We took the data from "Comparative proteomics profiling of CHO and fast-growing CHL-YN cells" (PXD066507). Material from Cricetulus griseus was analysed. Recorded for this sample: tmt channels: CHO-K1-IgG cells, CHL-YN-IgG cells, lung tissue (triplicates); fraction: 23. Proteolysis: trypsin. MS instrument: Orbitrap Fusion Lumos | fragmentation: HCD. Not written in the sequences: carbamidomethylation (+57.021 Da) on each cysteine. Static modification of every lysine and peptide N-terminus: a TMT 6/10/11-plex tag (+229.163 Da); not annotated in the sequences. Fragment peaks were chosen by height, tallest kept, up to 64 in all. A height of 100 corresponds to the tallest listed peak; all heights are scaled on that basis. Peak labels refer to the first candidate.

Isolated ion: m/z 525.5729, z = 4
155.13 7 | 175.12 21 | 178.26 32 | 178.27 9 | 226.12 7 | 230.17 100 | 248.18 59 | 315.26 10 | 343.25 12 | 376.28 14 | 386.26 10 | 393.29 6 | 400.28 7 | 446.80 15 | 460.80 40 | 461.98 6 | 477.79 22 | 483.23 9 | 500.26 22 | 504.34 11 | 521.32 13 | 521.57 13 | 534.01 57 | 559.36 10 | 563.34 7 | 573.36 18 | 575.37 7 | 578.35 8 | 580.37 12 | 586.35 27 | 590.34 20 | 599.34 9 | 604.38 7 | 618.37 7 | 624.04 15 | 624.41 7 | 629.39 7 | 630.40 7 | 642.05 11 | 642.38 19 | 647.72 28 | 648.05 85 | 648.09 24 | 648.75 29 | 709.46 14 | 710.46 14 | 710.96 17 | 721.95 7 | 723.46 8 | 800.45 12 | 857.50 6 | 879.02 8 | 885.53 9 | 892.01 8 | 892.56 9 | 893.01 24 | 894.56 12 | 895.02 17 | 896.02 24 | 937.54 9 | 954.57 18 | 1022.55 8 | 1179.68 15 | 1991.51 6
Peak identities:
y1 175.12
whole tag 230.17
a1 315.26
b1 343.25
b2 400.28
b4^2+ 460.80
y6^2+ 477.79
y4-17 483.23
y4 500.26
parent-17^4+ 521.32
parent-17^4+ isotope 521.57
b8^3+ 534.01
b3 563.34
b6^2+ 573.36
int. GYK 578.35
y11^3+ 586.35
y8^2+ 590.34
b10^3+ 604.38
y11^2+ 879.02
y6-17 937.54
y6 954.57
y8 1179.68
Match: IGYKPQPKPNNR
Probability correct: 0.99
Elemental formula: C87[13C]12H162N23[15N]3O23 | Calculated monoisotopic mass: 2098.2620 Da | Precursor mass error: +0.2 ppm | Share of listed intensity explained: 42% | Backbone bonds with an ion: 8 of 11 | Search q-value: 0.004 | Measured neutral mass: 2098.262 Da | Order not fixed by the main ion series: P5-Q6, P7-K8, P9-N10